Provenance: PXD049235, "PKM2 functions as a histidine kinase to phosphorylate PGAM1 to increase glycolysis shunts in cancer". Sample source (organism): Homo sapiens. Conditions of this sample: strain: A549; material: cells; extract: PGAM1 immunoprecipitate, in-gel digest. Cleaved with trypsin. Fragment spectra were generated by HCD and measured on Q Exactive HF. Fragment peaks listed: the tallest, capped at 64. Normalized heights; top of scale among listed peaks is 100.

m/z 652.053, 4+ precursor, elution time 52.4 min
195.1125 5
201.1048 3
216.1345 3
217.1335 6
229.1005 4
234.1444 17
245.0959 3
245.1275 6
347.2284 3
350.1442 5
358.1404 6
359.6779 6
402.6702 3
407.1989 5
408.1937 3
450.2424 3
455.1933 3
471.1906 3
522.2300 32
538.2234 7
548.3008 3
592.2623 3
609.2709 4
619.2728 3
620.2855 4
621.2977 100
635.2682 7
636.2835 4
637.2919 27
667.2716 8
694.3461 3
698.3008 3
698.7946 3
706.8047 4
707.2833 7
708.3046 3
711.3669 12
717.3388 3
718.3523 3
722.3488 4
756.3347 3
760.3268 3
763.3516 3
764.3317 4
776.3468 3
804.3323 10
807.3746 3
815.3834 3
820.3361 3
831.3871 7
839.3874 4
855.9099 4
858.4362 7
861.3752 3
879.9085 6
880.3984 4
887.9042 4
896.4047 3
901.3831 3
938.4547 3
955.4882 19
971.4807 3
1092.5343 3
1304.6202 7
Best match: no reliable match